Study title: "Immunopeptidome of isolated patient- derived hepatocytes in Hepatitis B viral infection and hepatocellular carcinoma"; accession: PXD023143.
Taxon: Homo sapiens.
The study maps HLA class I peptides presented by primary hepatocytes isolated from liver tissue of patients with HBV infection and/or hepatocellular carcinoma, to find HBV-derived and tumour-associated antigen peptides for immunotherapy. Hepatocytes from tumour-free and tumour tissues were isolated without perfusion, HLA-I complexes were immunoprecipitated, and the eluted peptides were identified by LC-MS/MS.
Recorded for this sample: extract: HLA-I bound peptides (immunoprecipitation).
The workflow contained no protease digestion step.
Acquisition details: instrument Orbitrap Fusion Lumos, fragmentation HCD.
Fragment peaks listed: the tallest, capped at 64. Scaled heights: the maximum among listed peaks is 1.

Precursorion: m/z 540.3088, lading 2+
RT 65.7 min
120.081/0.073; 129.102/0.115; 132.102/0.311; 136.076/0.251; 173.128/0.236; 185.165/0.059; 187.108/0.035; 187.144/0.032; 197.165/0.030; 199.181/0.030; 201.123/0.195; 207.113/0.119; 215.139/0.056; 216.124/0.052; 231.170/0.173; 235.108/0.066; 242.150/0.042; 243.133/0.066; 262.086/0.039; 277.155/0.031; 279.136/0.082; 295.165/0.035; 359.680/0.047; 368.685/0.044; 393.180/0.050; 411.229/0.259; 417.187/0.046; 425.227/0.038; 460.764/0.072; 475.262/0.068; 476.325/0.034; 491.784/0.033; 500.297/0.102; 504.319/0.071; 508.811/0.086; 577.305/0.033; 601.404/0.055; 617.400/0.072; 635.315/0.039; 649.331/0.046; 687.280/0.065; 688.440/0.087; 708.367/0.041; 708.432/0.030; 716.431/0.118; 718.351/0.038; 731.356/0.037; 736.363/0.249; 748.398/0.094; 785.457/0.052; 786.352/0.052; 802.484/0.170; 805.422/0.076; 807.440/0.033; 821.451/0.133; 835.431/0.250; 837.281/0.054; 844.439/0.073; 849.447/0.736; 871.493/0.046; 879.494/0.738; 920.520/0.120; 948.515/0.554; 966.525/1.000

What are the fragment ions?
mz,ion
966.525,y8
879.494,y7
849.447,b7
948.515,b8
132.102,y1
136.076,imm. Y
736.363,b6
173.128,a2
201.123,b2
231.170,y2
821.451,a7
920.520,a8
716.431,y6
215.139,internal-TL
601.404,y5
359.680,b6-H2O²⁺
368.685,b6²⁺
708.367,a6
635.315,b5
718.351,b6-H2O
425.227,b7²⁺
187.144,internal-TL-CO

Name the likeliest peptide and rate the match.
1) ISYDRTLVI: near certain

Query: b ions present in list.
b2, b5, b6, b7 and b8.

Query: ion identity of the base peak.
m/z 966.525 is y8: the last 8 residues (SYDRTLVI), charge 1+.